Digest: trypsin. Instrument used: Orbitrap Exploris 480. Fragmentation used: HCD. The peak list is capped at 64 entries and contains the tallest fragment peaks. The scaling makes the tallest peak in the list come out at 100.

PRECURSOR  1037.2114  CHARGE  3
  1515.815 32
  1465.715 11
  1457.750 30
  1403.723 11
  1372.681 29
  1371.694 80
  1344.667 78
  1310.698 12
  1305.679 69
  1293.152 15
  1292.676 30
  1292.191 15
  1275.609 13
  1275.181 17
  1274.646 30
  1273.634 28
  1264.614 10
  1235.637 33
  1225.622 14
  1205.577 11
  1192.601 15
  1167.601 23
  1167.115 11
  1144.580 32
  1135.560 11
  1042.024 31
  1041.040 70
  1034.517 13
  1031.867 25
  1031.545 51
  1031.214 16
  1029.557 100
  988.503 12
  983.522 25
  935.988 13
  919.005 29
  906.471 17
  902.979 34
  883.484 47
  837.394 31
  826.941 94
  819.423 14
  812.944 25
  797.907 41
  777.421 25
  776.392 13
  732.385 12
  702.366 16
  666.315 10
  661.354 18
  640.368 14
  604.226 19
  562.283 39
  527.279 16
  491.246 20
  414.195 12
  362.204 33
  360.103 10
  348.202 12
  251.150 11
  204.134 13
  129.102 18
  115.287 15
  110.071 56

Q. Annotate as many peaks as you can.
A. [(204.13, "y_2"), (362.20, "y_4"), (491.25, "y_5"), (562.28, "y_6"), (661.35, "y_7"), (732.39, "y_8"), (819.42, "y_9"), (1029.56, "y_11"), (1144.58, "y_12"), (1273.63, "y_13"), (1344.67, "y_14"), (1457.75, "y_15"), (797.91, "y_16++"), (902.98, "y_18++"), (1167.12, "y_23++"), (1235.64, "y_24++"), (1292.19, "y_25++"), (414.20, "b_4"), (527.28, "b_5"), (640.37, "b_6"), (777.42, "b_7"), (906.47, "b_8"), (1034.52, "b_9"), (1135.56, "b_10"), (1192.60, "b_11"), (1305.68, "b_12"), (1515.82, "b_14"), (826.94, "b_15++"), (883.48, "b_16++"), (919.01, "b_17++"), (983.52, "b_18++"), (1041.04, "b_19++"), (129.10, "y_1-H2O"), (1403.72, "y_27-H2O++"), (1031.21, "p-H2O+++"), (1031.55, "p-NH3+++"), (251.15, "int(LH)"), (348.20, "int(PIH)"), (110.07, "imm. H"), (1274.65, "y_13 isotope")]

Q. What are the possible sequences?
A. GLDQLLHEQTGLPIHIAEDPLSAVAEGTGK, 99%

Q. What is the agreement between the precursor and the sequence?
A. m/z (calc) = 1037.2103; error = +1.0 ppm.

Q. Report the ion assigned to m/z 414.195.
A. For m/z 414.195, the assignment is b_4: the first 4 residues (GLDQ), charge 1+.